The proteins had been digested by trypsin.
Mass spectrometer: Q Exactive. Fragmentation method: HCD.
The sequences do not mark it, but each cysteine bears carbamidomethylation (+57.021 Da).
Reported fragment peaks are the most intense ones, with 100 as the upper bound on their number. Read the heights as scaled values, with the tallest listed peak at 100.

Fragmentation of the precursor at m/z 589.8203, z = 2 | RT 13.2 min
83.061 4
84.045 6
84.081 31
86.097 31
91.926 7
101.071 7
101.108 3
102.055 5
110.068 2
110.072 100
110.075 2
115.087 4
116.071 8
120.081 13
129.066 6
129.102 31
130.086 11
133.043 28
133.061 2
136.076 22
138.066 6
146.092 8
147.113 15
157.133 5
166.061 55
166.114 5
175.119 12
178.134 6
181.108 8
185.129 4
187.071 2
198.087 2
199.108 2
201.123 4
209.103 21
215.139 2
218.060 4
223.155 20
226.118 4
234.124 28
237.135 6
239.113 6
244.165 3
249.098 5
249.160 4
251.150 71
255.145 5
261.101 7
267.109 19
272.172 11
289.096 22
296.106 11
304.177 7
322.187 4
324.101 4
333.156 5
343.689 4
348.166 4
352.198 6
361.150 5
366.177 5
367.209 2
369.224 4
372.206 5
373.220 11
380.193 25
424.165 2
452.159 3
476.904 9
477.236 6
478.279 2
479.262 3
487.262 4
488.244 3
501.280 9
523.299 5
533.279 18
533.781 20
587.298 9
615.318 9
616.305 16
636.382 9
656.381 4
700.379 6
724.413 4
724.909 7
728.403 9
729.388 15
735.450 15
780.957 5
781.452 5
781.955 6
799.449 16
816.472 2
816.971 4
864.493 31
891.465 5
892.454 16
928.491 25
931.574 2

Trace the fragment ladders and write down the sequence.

Precursor neutral mass is 1177.626 Da (m/z 589.8203, charge state 2+).

y-ion series, C-terminus onward, starting at 19.018 (water plus a proton):
y1 116.071: +97.053 = P
y2 272.172: +156.101 = R
y3 369.224: +97.052 = P
y5 587.298: +218.074 = a gap that fits A + M(+15.99), or M + S (order open)
y6 700.379: +113.081 = L/I
y7 799.449: +99.070 = V
y8 928.491: +129.042 = E
MH+ minus the last y ion: 250.14 = a gap that fits H + L/I (order open)

The b-ion series, read from the N-terminus, with a start of 1.007 (one proton):
b2 251.150: +250.143 = a gap that fits H + L/I (order open)
b3 380.193: +129.043 = E
b4 479.262: +99.069 = V

These steps get as far as [250.143 Da]EVL[218.074 Da]PRP, leaving the gaps open. L is written for L/I.

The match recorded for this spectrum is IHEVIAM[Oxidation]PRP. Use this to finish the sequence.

IH weighs 250.143, for the gap of 250.143.
AM[Oxidation] weighs 218.073, for the gap of 218.074.
The whole peptide comes to 1177.628 Da, against 1177.626 measured.

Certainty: 0.99
Peak assignments: 84.045 imm. E-18, 86.097 imm. L/I, 102.055 imm. E, 110.072 imm. H, 116.071 y1, 223.155 a2, 251.150 b2, 255.145 y2-17, 272.172 y2, 348.166 internal-HEV-18, 352.198 a3, 366.177 internal-HEV, 369.224 y3, 380.193 b3, 479.262 b4, 501.280 y9-64^2, 523.299 y5-64, 533.279 y9^2, 533.781 y9^2 iso1, 587.298 y5, 636.382 y6-64, 700.379 y6, 735.450 y7-64, 799.449 y7, 864.493 y8-64, 928.491 y8